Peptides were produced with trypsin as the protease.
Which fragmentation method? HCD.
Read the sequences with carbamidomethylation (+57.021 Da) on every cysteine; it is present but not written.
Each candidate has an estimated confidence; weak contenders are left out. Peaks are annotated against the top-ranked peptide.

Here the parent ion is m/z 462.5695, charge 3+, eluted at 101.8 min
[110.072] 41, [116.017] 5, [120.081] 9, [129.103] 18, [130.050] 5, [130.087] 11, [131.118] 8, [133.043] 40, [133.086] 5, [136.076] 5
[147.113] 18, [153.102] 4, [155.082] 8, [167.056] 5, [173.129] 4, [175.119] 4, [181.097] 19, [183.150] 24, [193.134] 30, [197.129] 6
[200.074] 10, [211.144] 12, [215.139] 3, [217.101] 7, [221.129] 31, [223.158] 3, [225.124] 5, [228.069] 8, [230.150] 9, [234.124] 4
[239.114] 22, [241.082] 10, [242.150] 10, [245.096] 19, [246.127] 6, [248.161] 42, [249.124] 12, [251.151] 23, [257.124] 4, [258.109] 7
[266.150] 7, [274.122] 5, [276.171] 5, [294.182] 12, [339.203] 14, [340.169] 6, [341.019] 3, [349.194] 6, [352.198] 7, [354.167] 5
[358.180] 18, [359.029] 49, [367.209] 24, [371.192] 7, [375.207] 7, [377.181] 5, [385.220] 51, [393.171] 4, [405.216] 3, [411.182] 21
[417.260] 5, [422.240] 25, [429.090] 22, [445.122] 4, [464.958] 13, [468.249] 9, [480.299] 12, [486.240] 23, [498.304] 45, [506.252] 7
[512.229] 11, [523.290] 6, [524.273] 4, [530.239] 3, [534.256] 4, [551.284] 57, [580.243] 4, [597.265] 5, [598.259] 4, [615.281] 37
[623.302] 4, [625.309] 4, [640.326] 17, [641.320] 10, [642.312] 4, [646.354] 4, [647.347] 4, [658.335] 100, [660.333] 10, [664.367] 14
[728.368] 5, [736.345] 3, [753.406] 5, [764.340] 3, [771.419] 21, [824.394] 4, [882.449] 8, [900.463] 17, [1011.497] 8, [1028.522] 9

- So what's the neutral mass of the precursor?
  The neutral mass is 1384.687 Da, from (m/z − 1.00728) × 3.

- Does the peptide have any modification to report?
  Yes, it has oxidation on M1.

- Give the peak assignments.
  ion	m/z
y5	658.34
b5-CH4SO	551.28
y3	385.22
y4	498.30
y2	248.16
imm(H)	110.07
imm(C(cam))	133.04
b5	615.28
b4-CH4SO	422.24
int(PL-CO)	183.15
y3-H2O	367.21
int(LH)	251.15
b4	486.24
int(HT)	239.11
int(CLH)	411.18
y6	771.42
b2-CH4SO	181.10
b2	245.10
b3	358.18
y1	147.11
y1-H2O	129.10
y5-H2O	640.33
y7	900.46
b6-CH4SO	664.37
int(PLQ)	339.20
int(PL)	211.14
y4-H2O	480.30
b3-CH4SO	294.18
y1-NH3	130.09
int(CLHT)	512.23
int(LQ)	242.15
y2-H2O	230.15
int(PLQE)	468.25
y8	1028.52
y8-NH3	1011.50
y7-H2O	882.45
int(LQE)	371.19
int(LHT)	352.20
int(QE)	258.11
y8-NH3^2	506.25
a2	217.10
int(LC-CO)	246.13
b3-H2O	340.17
b6	728.37
int(LC)	274.12
y6-H2O	753.41
b7-CH4SO	824.39
b5-NH3	598.26
int(LH-CO)	223.16

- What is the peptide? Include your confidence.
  {"M(+15.99)PLQELCLHTK": "99%"}